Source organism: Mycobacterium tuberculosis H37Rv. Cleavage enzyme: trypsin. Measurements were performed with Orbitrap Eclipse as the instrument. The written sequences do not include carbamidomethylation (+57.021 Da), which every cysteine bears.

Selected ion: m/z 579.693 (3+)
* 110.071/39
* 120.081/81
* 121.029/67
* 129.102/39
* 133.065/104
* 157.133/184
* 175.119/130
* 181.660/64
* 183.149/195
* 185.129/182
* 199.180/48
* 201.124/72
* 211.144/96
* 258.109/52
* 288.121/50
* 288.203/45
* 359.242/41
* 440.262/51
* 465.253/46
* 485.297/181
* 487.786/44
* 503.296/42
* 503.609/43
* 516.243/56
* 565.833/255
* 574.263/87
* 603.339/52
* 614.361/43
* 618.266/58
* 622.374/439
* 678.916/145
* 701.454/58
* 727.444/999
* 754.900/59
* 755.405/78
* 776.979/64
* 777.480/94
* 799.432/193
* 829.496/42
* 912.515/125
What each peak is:
727.444 y14^2+
622.374 y12^2+
565.833 y11^2+
183.149 int. PI-28
157.133 a2
185.129 b2
485.297 y14^3+
678.916 y13^2+
175.119 y1
211.144 int. PI
777.480 y15^2+ isotope
776.979 y15^2+
440.262 y4
487.786 y9^2+
110.071 imm(H)
Peptide: ALVPILGVGLAHRPPAR
Confidence: high, 99%
Other contenders: nothing close
Modifications: none; Calculated mass: 1736.0573 Da; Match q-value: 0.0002; Source protein: ESX-3 secretion-associated protein EspG3 (espG3, P9WJC7); Residues: 143-159; Organism: Mycobacterium tuberculosis; Residues whose order the peaks leave open: A1-L2, G7-V8, G9-R13, P14-A16